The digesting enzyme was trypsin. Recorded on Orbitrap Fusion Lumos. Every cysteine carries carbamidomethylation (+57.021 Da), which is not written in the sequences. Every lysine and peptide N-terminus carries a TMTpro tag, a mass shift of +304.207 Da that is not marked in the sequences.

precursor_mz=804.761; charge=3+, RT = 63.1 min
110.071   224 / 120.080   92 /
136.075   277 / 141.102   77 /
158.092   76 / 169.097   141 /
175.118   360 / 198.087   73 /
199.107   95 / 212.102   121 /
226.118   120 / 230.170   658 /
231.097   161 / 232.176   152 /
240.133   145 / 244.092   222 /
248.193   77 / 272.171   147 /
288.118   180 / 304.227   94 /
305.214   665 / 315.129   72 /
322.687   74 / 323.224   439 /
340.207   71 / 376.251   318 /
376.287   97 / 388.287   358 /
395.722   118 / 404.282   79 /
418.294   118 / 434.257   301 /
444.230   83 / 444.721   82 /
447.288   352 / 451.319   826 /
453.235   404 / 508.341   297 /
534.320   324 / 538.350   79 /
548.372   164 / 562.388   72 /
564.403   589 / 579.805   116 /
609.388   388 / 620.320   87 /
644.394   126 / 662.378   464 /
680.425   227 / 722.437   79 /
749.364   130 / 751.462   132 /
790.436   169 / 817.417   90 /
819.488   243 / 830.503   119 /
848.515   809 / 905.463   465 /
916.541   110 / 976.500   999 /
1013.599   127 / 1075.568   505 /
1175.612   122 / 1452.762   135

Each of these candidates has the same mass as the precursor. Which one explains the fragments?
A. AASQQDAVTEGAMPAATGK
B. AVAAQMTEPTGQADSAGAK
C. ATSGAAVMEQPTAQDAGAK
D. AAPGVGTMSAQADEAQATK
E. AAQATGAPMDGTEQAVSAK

Candidate A: AASQQDAVTEGAMPAATGK. How many b and y ions does each candidate match? 14 for A, 2 for B, 2 for C, 4 for D and 4 for E.

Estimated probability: 99%
Annotated peaks:
| m/z | ion |
|---|---|
| 141.102 | internal PA-CO |
| 169.097 | internal PA |
| 231.097 | internal TE |
| 240.133 | internal PAA |
| 244.092 | internal QD |
| 288.118 | internal TEG |
| 305.214 | cleaved tag |
| 315.129 | internal QDA |
| 376.251 | b_1 |
| 447.288 | b_2 |
| 451.319 | y_1 |
| 508.341 | y_2 |
| 534.320 | b_3 |
| 609.388 | y_3 |
| 662.378 | b_4 |
| 680.425 | y_4 |
| 751.462 | y_5 |
| 790.436 | b_5 |
| 830.503 | y_6-H2O |
| 848.515 | y_6 |
| 905.463 | b_6 |
| 976.500 | b_7 |
| 1075.568 | b_8 |